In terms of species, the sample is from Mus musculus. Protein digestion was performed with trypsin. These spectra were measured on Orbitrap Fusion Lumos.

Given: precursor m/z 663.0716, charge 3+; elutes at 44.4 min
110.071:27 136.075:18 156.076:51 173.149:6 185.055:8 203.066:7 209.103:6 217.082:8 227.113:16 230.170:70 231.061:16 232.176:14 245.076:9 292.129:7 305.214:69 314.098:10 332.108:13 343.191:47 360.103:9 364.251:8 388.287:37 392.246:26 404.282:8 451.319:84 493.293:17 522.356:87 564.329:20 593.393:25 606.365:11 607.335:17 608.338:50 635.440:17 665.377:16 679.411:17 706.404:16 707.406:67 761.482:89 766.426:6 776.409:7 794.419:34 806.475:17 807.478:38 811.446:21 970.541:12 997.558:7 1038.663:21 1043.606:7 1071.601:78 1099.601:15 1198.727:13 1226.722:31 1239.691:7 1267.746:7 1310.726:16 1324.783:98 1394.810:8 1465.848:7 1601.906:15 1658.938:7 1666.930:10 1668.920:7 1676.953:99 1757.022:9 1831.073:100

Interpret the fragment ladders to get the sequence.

Neutral precursor mass: 1986.193 Da, from m/z 663.0716 at charge 3+.

With water plus a proton (19.018) as the starting point, the y ladder from the C-terminus reads:
y1 451.319: +432.301 = K(+304.21)
y2 522.356: +71.037 = A
y3 593.393: +71.037 = A
y5 761.482: +168.089 = a mass that would fit A + P
Beyond the last y ion, up to the whole peptide (MH+): 1225.72 = a gap that this step does not resolve

b ladder as read from the N-terminus, with a proton (1.007) as the base:
b1 392.246: +391.239 = S with the terminal +304.21
b2 493.293: +101.047 = T
b3 564.329: +71.036 = A
b4 665.377: +101.048 = T
b5 794.419: +129.042 = E
b6 1226.722: +432.303 = K(+304.21)
b8 1394.810: +168.088 = a mass that would fit A + P
b9 1465.848: +71.038 = A
Final b -> MH+ less water: 503.34 = a mass that would fit A + K(+304.21)

Sequence with mass gaps: (tmtpro)-STATEK(tmtpro){168.088}AAK(tmtpro).

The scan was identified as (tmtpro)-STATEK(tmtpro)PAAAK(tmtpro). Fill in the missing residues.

Gap 168.088 -> PA (168.090)
The whole peptide comes to 1986.193 Da, against 1986.193 measured.

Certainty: very high
Matched peaks:
- 451.32: y1
- 522.36: y2
- 593.39: y3
- 761.48: y5
- 392.25: b1
- 493.29: b2
- 564.33: b3
- 665.38: b4
- 794.42: b5
- 1226.72: b6
- 1394.81: b8
- 1465.85: b9
- 776.41: b5-H2O
- 364.25: a1
- 766.43: a5
- 1198.73: a6
- 305.21: whole tag